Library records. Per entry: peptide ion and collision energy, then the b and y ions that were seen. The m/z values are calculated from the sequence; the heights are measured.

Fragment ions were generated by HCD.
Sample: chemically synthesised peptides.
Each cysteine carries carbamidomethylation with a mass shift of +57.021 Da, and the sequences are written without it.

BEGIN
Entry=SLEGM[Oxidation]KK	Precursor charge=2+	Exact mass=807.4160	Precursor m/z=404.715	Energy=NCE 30
Product m/z	Rel. Int. %	assignment
147.11	61	y1
201.12	60	b2
240.14	6	y4(2+)
275.21	14	y2
304.66	3	y5(2+)
361.20	25	y6(2+)
387.19	10	b4
479.26	43	y4
608.31	100	y5
721.39	4	y6
END

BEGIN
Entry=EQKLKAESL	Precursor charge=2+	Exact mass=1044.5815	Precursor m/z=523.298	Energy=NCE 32
Product m/z	Rel. Int. %	assignment
132.10	52	y1
219.13	100	y2
258.11	18	b2
348.18	4	y3
394.75	14	y7(2+)
419.21	5	y4
457.75	34	b8(2+)
458.78	4	y8(2+)
499.29	12	b4
547.31	59	y5
627.38	3	b5
660.39	59	y6
698.42	7	b6
788.49	87	y7
827.46	8	b7
914.49	13	b8
END

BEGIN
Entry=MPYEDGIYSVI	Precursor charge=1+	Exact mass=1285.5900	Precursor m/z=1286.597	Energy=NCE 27
Product m/z	Rel. Int. %	assignment
392.16	7	b3
521.21	14	b4
636.23	28	b5
693.25	16	b6
806.34	100	b7
969.40	56	b8
1056.43	29	b9
1155.50	60	b10
END